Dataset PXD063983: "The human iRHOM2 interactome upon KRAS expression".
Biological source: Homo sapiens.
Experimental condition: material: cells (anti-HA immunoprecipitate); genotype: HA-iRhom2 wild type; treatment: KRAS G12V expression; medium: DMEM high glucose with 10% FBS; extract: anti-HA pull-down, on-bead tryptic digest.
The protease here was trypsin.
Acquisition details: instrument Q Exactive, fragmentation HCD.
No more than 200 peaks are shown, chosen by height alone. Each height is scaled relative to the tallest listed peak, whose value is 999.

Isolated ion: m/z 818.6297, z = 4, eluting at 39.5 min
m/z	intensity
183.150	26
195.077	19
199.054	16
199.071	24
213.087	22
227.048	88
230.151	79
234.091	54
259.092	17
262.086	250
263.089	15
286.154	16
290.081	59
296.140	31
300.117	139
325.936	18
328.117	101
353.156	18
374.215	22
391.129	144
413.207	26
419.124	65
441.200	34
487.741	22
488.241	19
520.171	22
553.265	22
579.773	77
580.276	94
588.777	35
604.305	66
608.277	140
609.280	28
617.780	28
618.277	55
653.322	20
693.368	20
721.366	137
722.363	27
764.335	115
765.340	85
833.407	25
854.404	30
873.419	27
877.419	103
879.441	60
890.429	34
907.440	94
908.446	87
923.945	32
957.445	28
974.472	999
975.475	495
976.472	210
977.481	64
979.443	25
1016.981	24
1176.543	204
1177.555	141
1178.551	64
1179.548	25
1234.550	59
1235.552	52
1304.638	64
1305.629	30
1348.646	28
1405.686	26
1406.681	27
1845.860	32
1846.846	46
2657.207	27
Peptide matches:
1. TC(cam)EEPASSGAHIWPDDITKW(ox)PIC(cam)TEQAR: 40%
Peak identities:
internal PD 213.087
internal TK 230.151
a2+ 234.091
internal EE 259.092
b2+ 262.086
b2+ isotope 263.089
internal C(cam)E 290.081
internal PDD 328.117
internal SGAH 353.156
y3+ 374.215
b3+ 391.129
internal C(cam)EE 419.124
internal PDDI 441.200
y8++ 487.741
y8++ isotope 488.241
b4+ 520.171
y9-H2O++ 579.773
y9-H2O++ isotope 580.276
y9++ 588.777
y5+ 604.305
y6+ 764.335
y6+ isotope 765.340
y7+ 877.419
y8-NH3+ 957.445
y8+ 974.472
y8+ isotope 975.475
y8+ 2nd isotope 976.472
y8+ 3rd isotope 977.481
y9+ 1176.543
y9+ isotope 1177.555
y9+ 2nd isotope 1178.551
y9+ 3rd isotope 1179.548
y10+ 1304.638
y11+ 1405.686
y11+ isotope 1406.681